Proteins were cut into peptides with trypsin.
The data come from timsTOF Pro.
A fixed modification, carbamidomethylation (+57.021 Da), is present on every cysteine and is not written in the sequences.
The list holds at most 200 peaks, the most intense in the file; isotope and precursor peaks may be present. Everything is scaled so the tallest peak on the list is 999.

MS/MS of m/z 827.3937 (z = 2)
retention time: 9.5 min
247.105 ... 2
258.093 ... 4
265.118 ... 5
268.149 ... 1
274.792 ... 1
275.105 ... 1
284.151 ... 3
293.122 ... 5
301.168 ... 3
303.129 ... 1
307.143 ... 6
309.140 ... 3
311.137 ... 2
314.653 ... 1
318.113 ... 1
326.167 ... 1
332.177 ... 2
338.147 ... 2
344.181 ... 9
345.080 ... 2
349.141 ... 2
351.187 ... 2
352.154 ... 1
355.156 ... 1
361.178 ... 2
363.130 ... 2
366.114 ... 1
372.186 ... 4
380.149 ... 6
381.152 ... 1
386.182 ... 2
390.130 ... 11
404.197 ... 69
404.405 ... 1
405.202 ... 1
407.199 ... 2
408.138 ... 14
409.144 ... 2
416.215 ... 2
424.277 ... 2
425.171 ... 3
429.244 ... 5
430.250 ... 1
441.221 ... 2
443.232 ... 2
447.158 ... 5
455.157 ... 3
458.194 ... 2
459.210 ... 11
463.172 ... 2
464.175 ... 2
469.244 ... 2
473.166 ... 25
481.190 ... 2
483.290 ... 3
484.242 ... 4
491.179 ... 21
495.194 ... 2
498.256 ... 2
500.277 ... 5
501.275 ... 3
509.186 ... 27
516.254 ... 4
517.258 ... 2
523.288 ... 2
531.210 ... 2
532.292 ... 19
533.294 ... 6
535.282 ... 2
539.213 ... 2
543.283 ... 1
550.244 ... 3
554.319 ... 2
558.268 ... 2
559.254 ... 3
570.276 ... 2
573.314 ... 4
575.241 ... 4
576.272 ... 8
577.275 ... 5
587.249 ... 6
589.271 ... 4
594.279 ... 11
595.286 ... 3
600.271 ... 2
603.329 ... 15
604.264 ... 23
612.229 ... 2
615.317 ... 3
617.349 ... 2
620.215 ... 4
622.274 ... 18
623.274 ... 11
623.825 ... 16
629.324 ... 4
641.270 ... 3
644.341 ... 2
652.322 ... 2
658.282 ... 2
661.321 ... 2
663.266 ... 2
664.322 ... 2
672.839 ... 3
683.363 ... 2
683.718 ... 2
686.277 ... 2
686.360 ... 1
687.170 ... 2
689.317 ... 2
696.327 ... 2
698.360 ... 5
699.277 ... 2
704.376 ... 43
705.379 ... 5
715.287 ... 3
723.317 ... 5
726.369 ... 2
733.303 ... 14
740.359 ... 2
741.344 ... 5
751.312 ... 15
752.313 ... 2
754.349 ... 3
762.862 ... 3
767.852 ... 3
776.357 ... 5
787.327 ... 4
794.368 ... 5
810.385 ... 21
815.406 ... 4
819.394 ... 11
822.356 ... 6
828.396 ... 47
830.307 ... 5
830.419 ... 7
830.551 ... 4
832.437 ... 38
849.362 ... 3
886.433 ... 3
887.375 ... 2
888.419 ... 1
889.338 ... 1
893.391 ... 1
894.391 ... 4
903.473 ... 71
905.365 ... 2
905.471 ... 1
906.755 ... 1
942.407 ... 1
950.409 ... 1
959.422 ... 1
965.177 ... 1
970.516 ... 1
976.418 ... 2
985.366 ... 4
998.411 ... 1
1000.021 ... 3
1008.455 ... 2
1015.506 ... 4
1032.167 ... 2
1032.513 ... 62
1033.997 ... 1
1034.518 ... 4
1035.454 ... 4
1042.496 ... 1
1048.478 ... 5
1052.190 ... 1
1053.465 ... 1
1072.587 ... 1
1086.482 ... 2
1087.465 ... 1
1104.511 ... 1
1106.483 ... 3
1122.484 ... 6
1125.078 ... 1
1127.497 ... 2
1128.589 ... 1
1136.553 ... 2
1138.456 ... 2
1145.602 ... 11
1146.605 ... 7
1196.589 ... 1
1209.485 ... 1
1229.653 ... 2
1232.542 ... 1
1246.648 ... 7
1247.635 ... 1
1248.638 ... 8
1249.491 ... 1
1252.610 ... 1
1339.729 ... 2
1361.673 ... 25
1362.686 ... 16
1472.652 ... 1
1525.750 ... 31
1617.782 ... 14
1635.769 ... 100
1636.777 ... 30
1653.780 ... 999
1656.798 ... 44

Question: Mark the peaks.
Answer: y2+ 307.143, y3+ 404.197, y4+ 532.292, y5+ 603.329, y6+ 704.376, y7+ 832.437, y8+ 903.473, y9+ 1032.513, y10+ 1145.602, y11+ 1246.648, y11++ 623.825, y12+ 1361.673, y13++ 762.862, b3+ 408.138, b4+ 509.186, b5+ 622.274, b6+ 751.312, b7+ 822.356, b8+ 950.409, b10+ 1122.484, b13++ 754.349, y6-H2O+ 686.360, y7-NH3+ 815.406, y8-NH3+ 886.433, y8-H2O++ 443.232, y11-NH3++ 615.317, b2-H2O+ 275.105, b3-H2O+ 390.130, b4-H2O+ 491.179, b5-H2O+ 604.264, b6-H2O+ 733.303, a2+ 265.118, a3+ 380.149, a4+ 481.190, a5+ 594.279, a6+ 723.317, precursor+ 1653.780, int. TLE 344.181, int. AQTA 372.186, int. QTAK 429.244, int. DTLE 459.210, a3+ 13C 381.152, y3+ 13C 405.202, b3+ 13C 409.144, int. QTAK 13C 430.250, y4+ 13C 533.294, a5+ 13C 595.286, b5+ 13C 623.274, y6+ 13C 705.379, b6+ 13C 752.313, y10+ 13C 1146.605, y12+ 13C 1362.686

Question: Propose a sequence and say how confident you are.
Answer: EYDTLEAQTAKPCK
Estimated confidence: secure